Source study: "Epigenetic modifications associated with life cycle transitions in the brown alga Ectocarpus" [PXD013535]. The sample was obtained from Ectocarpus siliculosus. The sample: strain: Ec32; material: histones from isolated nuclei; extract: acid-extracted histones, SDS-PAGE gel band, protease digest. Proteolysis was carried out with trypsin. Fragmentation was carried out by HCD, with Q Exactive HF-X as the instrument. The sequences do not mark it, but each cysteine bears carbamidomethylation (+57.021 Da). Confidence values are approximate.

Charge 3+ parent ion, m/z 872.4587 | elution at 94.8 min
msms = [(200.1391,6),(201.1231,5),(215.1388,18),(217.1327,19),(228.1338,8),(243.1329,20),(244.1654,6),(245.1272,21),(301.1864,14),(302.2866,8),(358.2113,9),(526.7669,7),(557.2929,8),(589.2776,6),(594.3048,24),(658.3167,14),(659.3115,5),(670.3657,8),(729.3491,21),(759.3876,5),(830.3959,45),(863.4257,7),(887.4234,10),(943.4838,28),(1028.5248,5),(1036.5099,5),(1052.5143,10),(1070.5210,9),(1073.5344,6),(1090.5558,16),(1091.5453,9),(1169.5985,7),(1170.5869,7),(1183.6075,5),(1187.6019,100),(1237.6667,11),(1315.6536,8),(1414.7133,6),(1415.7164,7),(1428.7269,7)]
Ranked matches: {"IELSNLSETTINLPFITANQDGPK": 0.99}
Mods: none
Share of listed intensity explained: 82%
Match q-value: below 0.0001
Protein's organism: Ectocarpus siliculosus
Observed mass: 2614.354 Da
Peaks accounted for: 1187.60 -> y11, 830.40 -> y8, 943.48 -> y9, 594.30 -> y11^2, 245.13 -> int PF, 729.35 -> y7, 243.13 -> b2, 217.13 -> int PF-28, 215.14 -> a2, 1090.56 -> y10, 658.32 -> y6, 301.19 -> y3, 1070.52 -> b10-18, 358.21 -> int LPF, 228.13 -> int NL, 557.29 -> b5, 1315.65 -> b12, 670.37 -> b6, 1415.72 -> y13 M+1, 1170.59 -> y11-17, 1169.60 -> y11-18, 1414.71 -> y13, 1073.53 -> y10-17, 244.17 -> y2, 200.14 -> int NL-28, 201.12 -> int LS, 1183.61 -> b11-18